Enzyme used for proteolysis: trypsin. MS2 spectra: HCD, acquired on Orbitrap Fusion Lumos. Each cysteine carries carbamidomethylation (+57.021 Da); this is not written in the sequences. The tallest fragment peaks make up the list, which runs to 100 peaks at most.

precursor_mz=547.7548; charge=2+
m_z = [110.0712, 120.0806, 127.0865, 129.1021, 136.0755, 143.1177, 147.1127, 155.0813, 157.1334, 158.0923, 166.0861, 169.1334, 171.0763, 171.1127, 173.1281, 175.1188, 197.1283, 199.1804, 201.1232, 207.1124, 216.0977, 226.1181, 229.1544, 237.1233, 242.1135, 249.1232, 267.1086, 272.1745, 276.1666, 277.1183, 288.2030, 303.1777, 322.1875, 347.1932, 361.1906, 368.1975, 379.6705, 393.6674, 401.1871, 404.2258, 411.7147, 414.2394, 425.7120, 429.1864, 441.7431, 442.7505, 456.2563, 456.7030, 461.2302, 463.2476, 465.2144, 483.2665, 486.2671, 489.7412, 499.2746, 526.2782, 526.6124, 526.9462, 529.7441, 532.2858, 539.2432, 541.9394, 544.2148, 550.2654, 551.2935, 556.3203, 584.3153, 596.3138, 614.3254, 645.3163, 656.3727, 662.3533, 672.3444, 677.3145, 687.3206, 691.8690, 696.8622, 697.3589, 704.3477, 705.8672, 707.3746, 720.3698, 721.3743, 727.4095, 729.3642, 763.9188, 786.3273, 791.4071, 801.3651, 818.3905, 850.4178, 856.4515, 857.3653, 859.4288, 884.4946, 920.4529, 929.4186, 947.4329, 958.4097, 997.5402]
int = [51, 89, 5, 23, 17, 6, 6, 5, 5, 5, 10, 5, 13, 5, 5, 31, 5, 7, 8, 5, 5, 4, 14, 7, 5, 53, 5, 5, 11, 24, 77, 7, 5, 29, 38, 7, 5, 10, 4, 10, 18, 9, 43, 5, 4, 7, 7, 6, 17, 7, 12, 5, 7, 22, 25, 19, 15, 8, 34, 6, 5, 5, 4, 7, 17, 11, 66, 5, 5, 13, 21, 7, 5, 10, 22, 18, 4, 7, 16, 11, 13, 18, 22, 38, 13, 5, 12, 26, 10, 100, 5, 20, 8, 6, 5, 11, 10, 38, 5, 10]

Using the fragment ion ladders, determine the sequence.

Since the precursor at m/z 547.7548 has charge 2+, its neutral mass is 1093.495 Da.

For the y series, read from the C-terminus and start from water plus a proton (19.018):
y1 175.1188: +156.1010 = R
y2 276.1666: +101.0478 = T
y3 404.2258: +128.0592 = Q
y4 551.2935: +147.0677 = F
y5 704.3477: +153.0542 = H(+15.99)
y6 818.3905: +114.0428 = N
y7 947.4329: +129.0424 = E
Step from the final y ion to the whole peptide (MH+): 147.07 = F

b ladder as read from the N-terminus, with a proton (1.007) as the base:
b2 277.1183: +276.1110 = a gap (could be E + F, in either order)
b? 544.2148: +267.0965 = a gap, not read here

Sequence matched: FENH(+15.99)FQTR (theoretical mass 1093.494 Da).

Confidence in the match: 0.90
Fragment matches: y1+ at 175.1188; y2+ at 276.1666; y3+ at 404.2258; y4+ at 551.2935; y5+ at 704.3477; y6+ at 818.3905; y7+ at 947.4329; b2+ at 277.1183; b4+ at 544.2148; y1-NH3+ at 158.0923; y5-NH3+ at 687.3206; y6-NH3+ at 801.3651; y6-NH3++ at 401.1871; y7-H2O+ at 929.4186; y7-H2O++ at 465.2144; a2+ at 249.1232; prec-NH3++ at 539.2432; int(H(+15.99)FQ) at 429.1864; imm H at 110.0712; imm F at 120.0806